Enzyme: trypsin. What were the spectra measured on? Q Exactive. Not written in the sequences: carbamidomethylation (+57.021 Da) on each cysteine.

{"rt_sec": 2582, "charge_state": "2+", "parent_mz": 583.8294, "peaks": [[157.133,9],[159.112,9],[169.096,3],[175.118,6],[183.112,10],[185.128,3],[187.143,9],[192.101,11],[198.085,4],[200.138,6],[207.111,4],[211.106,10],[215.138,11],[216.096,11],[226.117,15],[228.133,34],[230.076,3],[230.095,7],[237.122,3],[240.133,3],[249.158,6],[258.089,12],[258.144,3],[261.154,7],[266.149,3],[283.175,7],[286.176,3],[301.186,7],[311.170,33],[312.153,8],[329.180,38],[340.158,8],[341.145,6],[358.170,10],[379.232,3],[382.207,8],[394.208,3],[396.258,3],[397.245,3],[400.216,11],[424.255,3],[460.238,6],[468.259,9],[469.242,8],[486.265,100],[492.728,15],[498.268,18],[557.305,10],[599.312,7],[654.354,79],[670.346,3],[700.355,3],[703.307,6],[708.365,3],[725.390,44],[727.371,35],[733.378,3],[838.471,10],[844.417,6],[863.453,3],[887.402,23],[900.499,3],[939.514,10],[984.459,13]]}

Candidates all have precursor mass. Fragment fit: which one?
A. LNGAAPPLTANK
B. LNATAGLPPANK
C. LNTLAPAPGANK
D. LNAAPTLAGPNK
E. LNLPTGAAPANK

C, which is LNTLAPAPGANK.

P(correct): 99%
Marked peaks:
261.154  y2
486.265  y5
557.305  y6
654.354  y7
725.390  y8
838.471  y9
939.514  y10
228.133  b2
329.180  b3
469.242  y5-NH3
708.365  y8-NH3
211.106  b2-NH3
311.170  b3-H2O
312.153  b3-NH3
424.255  b4-H2O
200.138  a2
301.186  a3
157.133  internal LA-CO
169.096  internal AP
185.128  internal LA
187.143  internal TL-CO
198.085  internal NT-H2O
215.138  internal TL
216.096  internal NT
226.117  internal APG
240.133  internal APA
266.149  internal PAP
286.176  internal TLA
340.158  internal PGAN
394.208  internal PAPGA
400.216  internal NTLA